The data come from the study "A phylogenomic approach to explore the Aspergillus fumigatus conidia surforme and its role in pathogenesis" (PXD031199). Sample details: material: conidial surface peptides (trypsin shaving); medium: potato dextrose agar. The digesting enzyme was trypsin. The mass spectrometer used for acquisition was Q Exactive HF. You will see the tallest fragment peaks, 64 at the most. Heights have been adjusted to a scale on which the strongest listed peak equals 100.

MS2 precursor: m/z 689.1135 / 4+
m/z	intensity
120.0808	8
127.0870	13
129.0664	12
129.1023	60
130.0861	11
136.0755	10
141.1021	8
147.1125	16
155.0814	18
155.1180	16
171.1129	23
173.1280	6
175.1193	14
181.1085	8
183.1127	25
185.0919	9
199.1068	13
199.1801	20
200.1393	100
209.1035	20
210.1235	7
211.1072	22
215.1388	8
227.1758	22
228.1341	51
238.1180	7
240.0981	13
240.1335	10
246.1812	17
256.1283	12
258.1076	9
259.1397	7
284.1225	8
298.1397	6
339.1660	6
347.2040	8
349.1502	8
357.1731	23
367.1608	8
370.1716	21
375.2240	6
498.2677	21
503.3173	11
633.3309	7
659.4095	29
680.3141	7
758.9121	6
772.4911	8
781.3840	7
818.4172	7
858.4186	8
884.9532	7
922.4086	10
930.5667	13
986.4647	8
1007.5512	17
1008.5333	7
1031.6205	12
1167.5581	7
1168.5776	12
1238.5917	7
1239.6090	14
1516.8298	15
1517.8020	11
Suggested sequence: NLEQGPTPSGQKPGETTTGTLGVKEVK
Match probability: 90%
Other candidates: none
PTMs: none; Calculated mass: 2752.4243 Da; Order not shown by the fragments: N1-L2, Q4-T7, P8-K12, P13-T17, G19-T20, G22-V23
Identified fragments: y1-H2O 129.1023, y1-NH3 130.0861, y1 147.1125, a2 200.1393, b2-H2O 210.1235, b2-NH3 211.1072, b2 228.1341, int GPT-H2O 238.1180, y2 246.1812, int GPT 256.1283, int PGE 284.1225, b3-H2O 339.1660, b3 357.1731, int PSGQ 370.1716, y3 375.2240, int PSGQK 498.2677, y4 503.3173, y6 659.4095, y15^2 758.9121, y7 772.4911, y9 930.5667, y20^2 1007.5512, y10 1031.6205, y15 1516.8298